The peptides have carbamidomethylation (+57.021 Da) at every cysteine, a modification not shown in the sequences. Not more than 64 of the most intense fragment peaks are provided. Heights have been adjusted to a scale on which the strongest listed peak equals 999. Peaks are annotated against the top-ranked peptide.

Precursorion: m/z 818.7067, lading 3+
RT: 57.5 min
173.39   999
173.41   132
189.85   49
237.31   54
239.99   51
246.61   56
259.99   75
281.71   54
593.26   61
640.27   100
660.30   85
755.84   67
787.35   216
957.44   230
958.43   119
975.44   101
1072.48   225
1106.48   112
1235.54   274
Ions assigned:
640.27 y5
660.30 b6
787.35 y6
957.44 y8
958.43 b9-NH3
975.44 b9
1072.48 y9
1106.48 b10
1235.54 y10
Plausible peptides:
- M[Oxidation]GDVQLIDSMLYDGLFCAFDK (confidence 85%)
Mods: oxidation on M1
Calculated mass: 2453.0953 Da
Mass error: +1.2 ppm
Intensity explained: 48%
Bond coverage: 8 of 20
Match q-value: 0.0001
Residues whose order the peaks leave open: M1-L6, I7-S9, G14-L15, C17-K21

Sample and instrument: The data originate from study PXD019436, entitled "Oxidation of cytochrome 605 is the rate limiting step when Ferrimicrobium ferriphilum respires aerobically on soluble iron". The sample was obtained from Ferrimicrobium acidiphilum DSM 19497. Recorded for this sample: run type: fraction series; strain: DSM 19497; material: cells; fraction: basic reverse phase fraction 02. Peptides were produced with trypsin as the protease. How were the spectra acquired? On Orbitrap Fusion, using HCD.